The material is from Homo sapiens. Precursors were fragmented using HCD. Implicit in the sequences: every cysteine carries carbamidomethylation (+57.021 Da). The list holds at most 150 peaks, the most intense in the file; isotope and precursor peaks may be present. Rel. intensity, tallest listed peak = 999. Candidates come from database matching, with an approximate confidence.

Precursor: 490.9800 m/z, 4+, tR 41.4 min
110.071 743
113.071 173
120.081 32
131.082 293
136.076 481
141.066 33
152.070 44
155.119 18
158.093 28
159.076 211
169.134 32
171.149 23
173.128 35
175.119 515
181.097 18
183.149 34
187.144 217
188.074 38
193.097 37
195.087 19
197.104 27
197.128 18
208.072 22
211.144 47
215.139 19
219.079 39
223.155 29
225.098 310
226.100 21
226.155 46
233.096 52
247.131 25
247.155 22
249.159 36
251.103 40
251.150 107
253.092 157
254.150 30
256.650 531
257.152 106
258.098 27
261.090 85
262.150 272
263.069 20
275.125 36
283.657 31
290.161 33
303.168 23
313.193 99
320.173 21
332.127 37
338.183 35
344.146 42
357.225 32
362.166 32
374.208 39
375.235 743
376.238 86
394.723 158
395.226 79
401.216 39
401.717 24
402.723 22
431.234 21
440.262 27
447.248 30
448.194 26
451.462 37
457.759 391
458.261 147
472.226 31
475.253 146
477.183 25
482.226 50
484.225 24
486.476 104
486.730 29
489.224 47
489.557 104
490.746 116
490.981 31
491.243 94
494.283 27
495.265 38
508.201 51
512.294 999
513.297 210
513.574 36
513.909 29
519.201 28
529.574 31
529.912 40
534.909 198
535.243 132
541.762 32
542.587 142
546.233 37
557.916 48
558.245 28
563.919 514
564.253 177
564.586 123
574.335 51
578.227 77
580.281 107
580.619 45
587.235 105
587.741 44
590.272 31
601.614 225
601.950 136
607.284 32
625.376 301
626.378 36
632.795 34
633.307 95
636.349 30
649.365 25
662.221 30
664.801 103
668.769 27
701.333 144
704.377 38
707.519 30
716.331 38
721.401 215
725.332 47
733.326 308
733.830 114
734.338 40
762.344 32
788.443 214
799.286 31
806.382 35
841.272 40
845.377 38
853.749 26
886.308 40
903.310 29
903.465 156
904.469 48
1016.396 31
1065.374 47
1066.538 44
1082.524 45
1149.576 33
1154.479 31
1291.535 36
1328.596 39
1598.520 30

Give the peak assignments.
512.294 -> y4; 375.235 -> y3; 110.071 -> imm. H; 256.650 -> y4++; 175.119 -> y1; 563.919 -> y13+++; 136.076 -> imm. Y; 225.098 -> int(SH); 733.326 -> y11++; 625.376 -> y5; 131.082 -> a2; 262.150 -> y2; 601.614 -> y14+++; 187.144 -> int(TI-CO); 788.443 -> y6; 159.076 -> b2; 513.297 -> y4 iso1; 534.909 -> y12+++; 564.253 -> y13+++ iso1; 394.723 -> y6++; 253.092 -> int(HD); 903.465 -> y7; 701.333 -> y11-CH4SO++; 601.950 -> y14+++ iso1; 535.243 -> y12+++ iso1; 564.586 -> y13+++ iso2; 733.830 -> y11++ iso1; 251.150 -> int(LH); 257.152 -> y4++ iso1; 587.235 -> b10++; 486.476 -> precursor-H2O++++; 664.801 -> y10++; 313.193 -> y5++; 633.307 -> b6; 376.238 -> y3 iso1; 395.226 -> y6++ iso1; 578.227 -> b10-H2O++; 904.469 -> y7 iso1; 489.224 -> y11+++; 1066.538 -> y8; 587.741 -> b10++ iso1; 734.338 -> y11++ iso2; 1328.596 -> y10; 495.265 -> y4-NH3; 845.377 -> y13++; 451.462 -> y14++++; 626.378 -> y5 iso1; 275.125 -> int(HH); 338.183 -> int(ISH); 1149.576 -> y9-CH4SO; 141.066 -> b2-H2O; 357.225 -> y3-H2O; 607.284 -> y9++; 490.981 -> precursor++++; 254.150 -> b3-H2O; 223.155 -> int(LH-CO); 486.730 -> precursor-H2O++++ iso1; 158.093 -> y1-NH3; 494.283 -> y4-H2O; 668.769 -> b11++; 197.104 -> int(SH-CO); 448.194 -> b8++; 247.131 -> int(HH-CO); 477.183 -> int(SHHD); 320.173 -> int(ISH-H2O); 226.100 -> int(SH) iso1; 263.069 -> int(DM[+15.9949]); 215.139 -> int(TI); 197.128 -> int(TI-H2O)

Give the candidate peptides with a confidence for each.
GTISHHDM[+15.9949]YDYLHLSR, probability 99%